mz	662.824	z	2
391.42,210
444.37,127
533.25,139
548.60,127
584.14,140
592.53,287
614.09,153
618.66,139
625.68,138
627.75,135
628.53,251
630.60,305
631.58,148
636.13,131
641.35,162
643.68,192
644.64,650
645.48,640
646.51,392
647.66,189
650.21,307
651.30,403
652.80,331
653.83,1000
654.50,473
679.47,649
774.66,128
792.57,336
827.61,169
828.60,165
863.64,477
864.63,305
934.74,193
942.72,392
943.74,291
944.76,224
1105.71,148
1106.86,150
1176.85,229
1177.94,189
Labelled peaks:
y6: 592.53
y7: 679.47
y8: 792.57
y9: 863.64
y10: 934.74
y12^2: 584.14
y13^2: 627.75
b4: 391.42
y8-18: 774.66
b5-18: 444.37
b7-18: 628.53
precursor-18^2: 653.83
y9 iso1: 864.63
Peptide matches:
  ASMTAALSESTAGK | secure
Modified residues: none; Formula: C53H93N15O22S; Cleavages seen: 7 of 13; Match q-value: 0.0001; Residues the ladder does not order: M3-T4, E9-K14

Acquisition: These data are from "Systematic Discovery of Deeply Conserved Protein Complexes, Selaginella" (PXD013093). organism=Selaginella moellendorffii. Conditions of this sample: run type: fraction series; material: green tissue; extract: native protein extract, size exclusion chromatography; fraction: SEC fraction 20. The digestion used trypsin. Spectra from Orbitrap Fusion Lumos. Fragment tolerance: 0.5 m/z.